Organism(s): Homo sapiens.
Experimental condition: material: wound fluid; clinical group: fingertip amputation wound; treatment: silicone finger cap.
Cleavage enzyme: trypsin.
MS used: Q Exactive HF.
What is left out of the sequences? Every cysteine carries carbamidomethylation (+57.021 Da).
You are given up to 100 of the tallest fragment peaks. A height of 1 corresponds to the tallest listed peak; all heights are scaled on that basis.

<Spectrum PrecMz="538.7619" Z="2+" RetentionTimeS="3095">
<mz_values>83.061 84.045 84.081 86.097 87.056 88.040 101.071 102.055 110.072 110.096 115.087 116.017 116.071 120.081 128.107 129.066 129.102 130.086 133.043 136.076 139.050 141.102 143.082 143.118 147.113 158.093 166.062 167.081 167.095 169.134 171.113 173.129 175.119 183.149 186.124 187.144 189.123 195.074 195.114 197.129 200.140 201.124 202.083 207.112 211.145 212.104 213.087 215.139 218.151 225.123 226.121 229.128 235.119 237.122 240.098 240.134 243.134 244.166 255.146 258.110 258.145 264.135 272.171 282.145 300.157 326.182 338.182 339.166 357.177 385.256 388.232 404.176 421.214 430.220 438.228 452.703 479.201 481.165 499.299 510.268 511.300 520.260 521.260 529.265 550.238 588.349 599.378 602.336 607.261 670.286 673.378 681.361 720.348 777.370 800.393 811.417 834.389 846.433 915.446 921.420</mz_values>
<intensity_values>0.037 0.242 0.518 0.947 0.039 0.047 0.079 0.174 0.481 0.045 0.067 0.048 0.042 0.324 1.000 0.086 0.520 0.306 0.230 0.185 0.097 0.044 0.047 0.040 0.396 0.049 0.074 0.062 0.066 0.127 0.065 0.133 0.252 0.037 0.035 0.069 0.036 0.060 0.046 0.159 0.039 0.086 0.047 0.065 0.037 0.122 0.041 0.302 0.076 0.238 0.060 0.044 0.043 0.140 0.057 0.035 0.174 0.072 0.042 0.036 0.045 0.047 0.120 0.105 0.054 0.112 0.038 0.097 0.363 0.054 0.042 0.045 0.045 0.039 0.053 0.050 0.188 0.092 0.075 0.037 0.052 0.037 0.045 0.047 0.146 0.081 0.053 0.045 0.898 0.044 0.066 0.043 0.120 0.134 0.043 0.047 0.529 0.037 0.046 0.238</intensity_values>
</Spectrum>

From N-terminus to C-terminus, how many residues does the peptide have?
A total of 11 residues.

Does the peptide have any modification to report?
Yes (acetylation on the N-terminus).

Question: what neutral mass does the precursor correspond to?
Taking the proton mass 1.00728 off the m/z and then multiplying by 2 gives 1075.509 Da.

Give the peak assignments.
{"y1 +R": 175.119, "y4 +GSC": 479.201, "y5 +A": 550.238, "y6 +G": 607.261, "y7 +L": 720.348, "y8 +G": 777.370, "y9 +G": 834.389, "y10 +S": 921.420, "b2 +[Acetyl]-LS": 243.134, "b3 +G": 300.157, "b4 +G": 357.177, "y1-NH3": 158.093, "y3-H2O": 404.176, "y10-NH3²⁺": 452.703, "b2-H2O": 225.123, "b3-H2O": 282.145, "b4-H2O": 339.166, "a1": 128.107, "a2": 215.139, "internal-GA-CO": 101.071, "internal-GA": 129.066, "internal-GL-CO": 143.118, "internal-GL": 171.113, "internal-SGG": 202.083, "L/I immonium": 86.097, "C(cam) immonium": 133.043}

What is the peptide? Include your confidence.
[Acetyl]-LSGGLGAGSCR
Confidence: 0.85
Alternatives: none